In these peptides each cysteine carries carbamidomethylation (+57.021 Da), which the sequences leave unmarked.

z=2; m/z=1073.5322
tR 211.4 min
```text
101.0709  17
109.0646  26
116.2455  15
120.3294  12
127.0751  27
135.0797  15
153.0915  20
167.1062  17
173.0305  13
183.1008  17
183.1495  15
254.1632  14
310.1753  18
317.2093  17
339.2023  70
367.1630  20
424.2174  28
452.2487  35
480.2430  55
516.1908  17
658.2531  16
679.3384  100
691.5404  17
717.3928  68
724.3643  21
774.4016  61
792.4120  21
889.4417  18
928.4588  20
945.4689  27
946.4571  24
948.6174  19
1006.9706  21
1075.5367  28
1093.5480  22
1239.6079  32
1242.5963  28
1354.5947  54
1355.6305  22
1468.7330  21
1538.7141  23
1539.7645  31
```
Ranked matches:
1. (-17.03)-QASPLQALDFFGNGPPVNYK	0.99
Monoisotopic mass: 2145.0531 Da
Error: -1.5 ppm
Organism: Homo sapiens
Interpreted peaks:
101.0709: immonium Q
310.1753: y2
339.2023: internal PLQ
367.1630: b4
424.2174: y3
452.2487: a5
480.2430: b5
679.3384: b7
717.3928: y6
774.4016: y7
792.4120: b8
889.4417: b9-H2O
928.4588: y9-NH3
945.4689: y9
1075.5367: y10-NH3
1239.6079: y11
1355.6305: b13-NH3

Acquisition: The sample was prepared from Homo sapiens. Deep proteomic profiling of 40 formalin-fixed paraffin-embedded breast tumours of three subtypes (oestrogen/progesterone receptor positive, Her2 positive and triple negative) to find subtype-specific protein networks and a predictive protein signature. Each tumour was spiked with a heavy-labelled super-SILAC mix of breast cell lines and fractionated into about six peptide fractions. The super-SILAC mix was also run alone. The technique used to fragment the peptides was HCD.